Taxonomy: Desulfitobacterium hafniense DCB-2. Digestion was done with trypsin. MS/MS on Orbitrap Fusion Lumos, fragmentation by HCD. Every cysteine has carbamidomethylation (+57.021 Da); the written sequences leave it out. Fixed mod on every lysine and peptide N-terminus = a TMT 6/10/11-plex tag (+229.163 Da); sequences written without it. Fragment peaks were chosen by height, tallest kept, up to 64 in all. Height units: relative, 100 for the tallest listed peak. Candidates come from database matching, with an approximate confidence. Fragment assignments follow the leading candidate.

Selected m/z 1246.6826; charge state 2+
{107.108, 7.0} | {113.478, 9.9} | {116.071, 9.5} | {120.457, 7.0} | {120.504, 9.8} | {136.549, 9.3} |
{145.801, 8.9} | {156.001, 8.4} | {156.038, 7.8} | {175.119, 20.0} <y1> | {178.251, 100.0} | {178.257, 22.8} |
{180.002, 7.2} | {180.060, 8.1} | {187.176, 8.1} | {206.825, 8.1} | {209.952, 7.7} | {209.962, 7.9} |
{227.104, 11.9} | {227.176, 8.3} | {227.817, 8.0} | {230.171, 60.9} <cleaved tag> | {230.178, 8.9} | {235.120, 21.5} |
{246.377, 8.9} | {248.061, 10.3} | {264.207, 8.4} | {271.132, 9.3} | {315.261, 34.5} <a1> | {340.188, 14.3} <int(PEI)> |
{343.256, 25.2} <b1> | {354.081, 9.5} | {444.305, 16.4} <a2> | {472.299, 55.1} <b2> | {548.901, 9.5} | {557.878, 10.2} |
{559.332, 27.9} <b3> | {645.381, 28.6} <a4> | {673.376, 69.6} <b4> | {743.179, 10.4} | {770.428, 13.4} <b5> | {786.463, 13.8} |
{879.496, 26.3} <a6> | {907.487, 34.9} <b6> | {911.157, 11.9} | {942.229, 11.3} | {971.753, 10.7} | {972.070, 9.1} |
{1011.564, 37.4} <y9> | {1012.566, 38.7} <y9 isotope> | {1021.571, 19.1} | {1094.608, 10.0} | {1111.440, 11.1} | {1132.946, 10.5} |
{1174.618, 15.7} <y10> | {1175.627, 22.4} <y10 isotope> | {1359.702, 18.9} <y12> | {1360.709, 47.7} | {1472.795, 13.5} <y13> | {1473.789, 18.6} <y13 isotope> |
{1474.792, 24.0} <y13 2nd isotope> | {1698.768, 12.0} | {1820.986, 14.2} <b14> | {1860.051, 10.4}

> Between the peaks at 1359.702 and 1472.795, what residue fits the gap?
The residue matching the gap of 113.093 is leucine or isoleucine (L/I), residue mass 113.084.

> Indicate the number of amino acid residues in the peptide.
The peptide is 20 residues long.

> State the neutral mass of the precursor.
The neutral mass is 2491.351 Da, from (m/z − 1.00728) × 2.

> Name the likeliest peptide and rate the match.
IESNPHLLGQYPEILNQAAR - 0.99